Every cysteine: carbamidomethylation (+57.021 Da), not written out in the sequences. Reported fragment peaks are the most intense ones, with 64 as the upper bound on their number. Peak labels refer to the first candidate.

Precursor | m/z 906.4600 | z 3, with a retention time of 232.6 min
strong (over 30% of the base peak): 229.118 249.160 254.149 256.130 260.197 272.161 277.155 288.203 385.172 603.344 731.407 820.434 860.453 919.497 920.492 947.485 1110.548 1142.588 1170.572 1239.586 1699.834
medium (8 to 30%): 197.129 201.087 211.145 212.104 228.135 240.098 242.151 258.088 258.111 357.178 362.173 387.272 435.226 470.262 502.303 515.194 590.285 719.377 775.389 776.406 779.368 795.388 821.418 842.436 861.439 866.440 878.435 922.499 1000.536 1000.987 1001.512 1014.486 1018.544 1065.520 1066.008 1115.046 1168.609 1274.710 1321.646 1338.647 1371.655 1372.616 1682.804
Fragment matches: 211.145: internal IP; 229.118: internal VE; 240.098: internal EQ-H2O; 249.160: internal LY-CO; 254.149: b3-H2O; 258.111: internal EQ; 272.161: b3; 277.155: internal LY; 288.203: y2; 362.173: internal PTY; 387.272: y3; 435.226: b4; 502.303: y4; 590.285: internal PTYVE; 603.344: y5; 731.407: y6; 776.406: b7; 842.436: y7-H2O; 860.453: y7; 947.485: y8; 1000.536: b9-H2O; 1001.512: b9-NH3; 1018.544: b9; 1110.548: y9; 1239.586: y10; 1321.646: y11-NH3; 1338.647: y11; 1682.804: y14-NH3; 1699.834: y14
Sequence: GTLYIVEQ(deam)IPTYVEYSEQTDVLR
Certainty: 0.95
PTMs: deamidation on Q8; Molecular formula: C123H189N27O42; Calculated monoisotopic mass: 2716.3483 Da; Backbone bonds with an ion: 14 of 22; From protein: Phospholipase B-like 1 (PLBD1, Q6P4A8); Residues: 372-394; Protein's organism: Homo sapiens; Measured neutral mass: 2716.358 Da

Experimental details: The biological material was derived from Homo sapiens. The sample: material: colon mucosa biopsy (sigmoid); clinical group: healthy control; method: nanoLC C18, Q Exactive Plus, positive DDA, label-free. The peptides come from proteins digested with trypsin. Precursor fragmentation: HCD.